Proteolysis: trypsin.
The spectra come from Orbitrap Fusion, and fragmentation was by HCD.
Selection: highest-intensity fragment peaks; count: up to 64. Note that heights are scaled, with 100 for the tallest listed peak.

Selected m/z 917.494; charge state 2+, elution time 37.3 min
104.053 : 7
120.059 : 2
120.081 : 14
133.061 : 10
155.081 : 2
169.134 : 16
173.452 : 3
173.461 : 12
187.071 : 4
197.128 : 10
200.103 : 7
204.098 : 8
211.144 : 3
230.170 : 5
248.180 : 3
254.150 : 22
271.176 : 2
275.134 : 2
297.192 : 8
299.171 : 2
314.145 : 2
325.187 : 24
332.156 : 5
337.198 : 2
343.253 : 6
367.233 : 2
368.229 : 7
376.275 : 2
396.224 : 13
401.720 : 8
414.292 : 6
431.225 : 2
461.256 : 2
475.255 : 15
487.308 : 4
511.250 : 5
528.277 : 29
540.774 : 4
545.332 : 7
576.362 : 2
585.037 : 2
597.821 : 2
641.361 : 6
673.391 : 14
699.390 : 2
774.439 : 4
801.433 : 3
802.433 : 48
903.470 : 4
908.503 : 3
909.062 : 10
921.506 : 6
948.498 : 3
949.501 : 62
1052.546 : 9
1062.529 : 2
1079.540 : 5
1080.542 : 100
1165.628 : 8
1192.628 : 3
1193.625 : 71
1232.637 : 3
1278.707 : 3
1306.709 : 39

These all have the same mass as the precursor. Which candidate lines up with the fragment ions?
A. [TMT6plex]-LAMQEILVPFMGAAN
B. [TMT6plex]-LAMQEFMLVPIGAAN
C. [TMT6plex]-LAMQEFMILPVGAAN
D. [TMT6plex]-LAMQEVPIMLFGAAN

Answer: C
How many b and y ions does each candidate match? 9 for A, 13 for B, 16 for C and 9 for D.

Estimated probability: 99%
Peak identities: b7 at 1080.542; b8 at 1193.625; b6 at 949.501; b5 at 802.433; b9 at 1306.709; y6 at 528.277; int PVGA at 325.187; int PVG at 254.150; int PV-CO at 169.134; b4 at 673.391; F immonium at 120.081; int PVGAA at 396.224; y1 at 133.061; int PV at 197.128; a7 at 1052.546; y2 at 204.098; a8 at 1165.628; int GAA at 200.103; b3 at 545.332; M immonium at 104.053; y7 at 641.361; b2 at 414.292; b1 at 343.253; a6 at 921.506; y6-NH3 at 511.250; whole tag at 230.170; y4 at 332.156; y2-NH3 at 187.071; a5 at 774.439; a9 at 1278.707; int LP at 211.144; int LPVG at 367.233; y5 at 431.225; y4-H2O at 314.145; int VGAA at 299.171; y3 at 275.134; b7-H2O at 1062.529